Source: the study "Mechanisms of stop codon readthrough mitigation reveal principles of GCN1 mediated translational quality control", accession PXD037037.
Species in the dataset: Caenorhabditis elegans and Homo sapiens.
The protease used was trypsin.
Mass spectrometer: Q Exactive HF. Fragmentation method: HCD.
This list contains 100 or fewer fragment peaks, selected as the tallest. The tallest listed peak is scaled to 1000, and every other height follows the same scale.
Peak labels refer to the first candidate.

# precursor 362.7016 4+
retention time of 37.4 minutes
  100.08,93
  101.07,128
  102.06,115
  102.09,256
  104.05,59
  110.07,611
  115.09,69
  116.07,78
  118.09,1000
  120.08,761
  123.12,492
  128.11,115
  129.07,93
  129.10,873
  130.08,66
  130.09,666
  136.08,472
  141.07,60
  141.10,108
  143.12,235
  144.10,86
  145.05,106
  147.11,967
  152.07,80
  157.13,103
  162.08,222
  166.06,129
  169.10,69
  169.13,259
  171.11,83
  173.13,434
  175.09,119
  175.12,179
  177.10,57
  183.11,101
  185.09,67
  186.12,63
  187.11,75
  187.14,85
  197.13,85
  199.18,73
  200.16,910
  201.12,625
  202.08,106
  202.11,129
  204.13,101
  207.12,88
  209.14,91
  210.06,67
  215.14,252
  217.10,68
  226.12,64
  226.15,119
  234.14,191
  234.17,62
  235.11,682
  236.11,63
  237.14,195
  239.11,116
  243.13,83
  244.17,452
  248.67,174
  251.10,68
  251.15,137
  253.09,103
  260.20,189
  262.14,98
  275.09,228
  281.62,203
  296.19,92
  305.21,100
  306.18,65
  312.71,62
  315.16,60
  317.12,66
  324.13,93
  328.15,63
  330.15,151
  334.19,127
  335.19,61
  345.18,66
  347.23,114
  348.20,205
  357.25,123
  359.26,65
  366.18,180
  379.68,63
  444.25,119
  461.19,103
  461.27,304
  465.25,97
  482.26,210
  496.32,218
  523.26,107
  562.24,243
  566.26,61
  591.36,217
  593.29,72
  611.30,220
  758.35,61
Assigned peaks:
y1	147.11
y2	244.17
y3	357.25
y5	591.36
y5^2+	296.19
b2	201.12
b7	758.35
b7^2+	379.68
y1-H2O	129.10
y1-NH3	130.09
y2-H2O	226.15
b2-H2O	183.11
a2	173.13
AHD internal	324.13
VPH internal	334.19
PHL internal	348.20
HAHD internal	461.19
immonium H	110.07
Ranked matches:
#1 VTHAHDPVPHLPK (prob. 0.99)
Calculated monoisotopic mass: 1446.7732 Da | Precursor mass error: +2.8 ppm | From protein: Fungal lipase-type domain-containing protein (CELE_T21H3.1, H2KZV5) | Position in protein: 224-236 | Precursor neutral mass: 1446.777 Da | Order not fixed by the main ion series: V1-T2, H3-P7, P9-H10